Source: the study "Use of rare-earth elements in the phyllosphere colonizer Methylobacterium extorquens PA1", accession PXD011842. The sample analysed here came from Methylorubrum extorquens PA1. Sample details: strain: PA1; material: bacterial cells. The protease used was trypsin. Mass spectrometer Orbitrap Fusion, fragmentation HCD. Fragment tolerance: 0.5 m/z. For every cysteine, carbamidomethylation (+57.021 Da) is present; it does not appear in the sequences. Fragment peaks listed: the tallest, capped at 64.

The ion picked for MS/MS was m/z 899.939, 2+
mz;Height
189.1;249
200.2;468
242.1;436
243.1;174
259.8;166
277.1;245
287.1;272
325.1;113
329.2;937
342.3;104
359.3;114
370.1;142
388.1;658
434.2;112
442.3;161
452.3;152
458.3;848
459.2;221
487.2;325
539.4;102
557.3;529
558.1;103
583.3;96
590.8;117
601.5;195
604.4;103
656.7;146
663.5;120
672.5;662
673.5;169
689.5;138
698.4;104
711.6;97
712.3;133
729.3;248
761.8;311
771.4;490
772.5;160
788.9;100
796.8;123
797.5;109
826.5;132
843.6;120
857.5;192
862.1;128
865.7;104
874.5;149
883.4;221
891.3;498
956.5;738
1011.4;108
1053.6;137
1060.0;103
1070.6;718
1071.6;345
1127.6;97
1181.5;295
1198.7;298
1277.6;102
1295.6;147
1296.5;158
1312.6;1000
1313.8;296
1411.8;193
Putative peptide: TSAQVNQNGQVDVEGPR
How sure: very strong
Could also be: n/a
Modified residues: none | Formula: C72H119N25O29 | Theoretical neutral mass: 1797.8606 Da | Intensity explained: 67% | Bonds covered: 11 of 16 | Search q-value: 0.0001 | Source protein: DUF2155 domain-containing protein (BK022_17145, A0A1S1P394) | Residues: 163-179 | Species: Methylorubrum extorquens | Order taken from the database: T1-S2, A3-Q4, G9-Q10, G15-R17
Identified fragments: y12 1312.6; y3 329.2; y4 458.3; y9 956.5; y10 1070.6; y6 672.5; b4 388.1; y5 557.3; parent-H2O++ 891.3; y7 771.4; b3-H2O 242.1; y10 isotope 1071.6; b5 487.2; y11 1198.7; y12 isotope 1313.8; b2 189.1; b7 729.3; b9-NH3 883.4; y13 1411.8; y6 isotope 673.5; y7 isotope 772.5; y12-NH3 1295.6; b4-H2O 370.1; b7-NH3 712.3; b8-NH3 826.5; b10-NH3 1011.4; y5 isotope 558.1; y5-H2O 539.4; b11 1127.6; b6-H2O 583.3